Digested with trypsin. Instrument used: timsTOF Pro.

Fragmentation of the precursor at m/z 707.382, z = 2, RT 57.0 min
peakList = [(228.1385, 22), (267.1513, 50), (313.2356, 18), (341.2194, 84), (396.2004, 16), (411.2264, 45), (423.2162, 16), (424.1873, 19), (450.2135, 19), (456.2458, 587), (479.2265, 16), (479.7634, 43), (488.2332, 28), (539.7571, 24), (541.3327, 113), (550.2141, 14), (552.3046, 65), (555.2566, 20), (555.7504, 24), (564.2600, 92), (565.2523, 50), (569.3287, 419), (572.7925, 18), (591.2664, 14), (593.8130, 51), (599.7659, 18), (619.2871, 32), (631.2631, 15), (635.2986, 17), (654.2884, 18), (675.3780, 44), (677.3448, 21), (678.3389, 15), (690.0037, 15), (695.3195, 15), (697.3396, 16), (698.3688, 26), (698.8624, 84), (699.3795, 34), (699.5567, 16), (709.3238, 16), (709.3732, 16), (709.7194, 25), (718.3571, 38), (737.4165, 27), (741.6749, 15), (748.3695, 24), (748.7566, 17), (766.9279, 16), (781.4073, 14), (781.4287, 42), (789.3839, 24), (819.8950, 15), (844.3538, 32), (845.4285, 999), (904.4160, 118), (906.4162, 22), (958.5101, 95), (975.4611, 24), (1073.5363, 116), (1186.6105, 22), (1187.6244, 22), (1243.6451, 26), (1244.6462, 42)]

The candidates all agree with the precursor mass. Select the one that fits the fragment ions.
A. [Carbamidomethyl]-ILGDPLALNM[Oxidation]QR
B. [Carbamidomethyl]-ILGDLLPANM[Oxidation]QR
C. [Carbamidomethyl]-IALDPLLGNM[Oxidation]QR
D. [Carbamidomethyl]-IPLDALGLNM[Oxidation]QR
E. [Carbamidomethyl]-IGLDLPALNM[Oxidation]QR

Candidate E. Number of matched b and y ions: 11 for A, 12 for B, 3 for C, 5 for D and 17 for E.

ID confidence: 90%
Ions assigned:
845.4285  y7
456.2458  b4
569.3287  b5
1073.5363  y9
541.3327  a5
958.5101  y8
564.2600  y4
341.2194  b3
698.8624  prec-NH3²⁺
593.8130  y10²⁺
675.3780  prec-CH4SO²⁺
479.7634  y8²⁺
781.4287  y7-CH4SO
737.4165  b7
698.3688  prec-H2O²⁺
1243.6451  y11
748.3695  y6
228.1385  b2
1186.6105  y10
677.3448  y5
450.2135  y3
423.2162  y7²⁺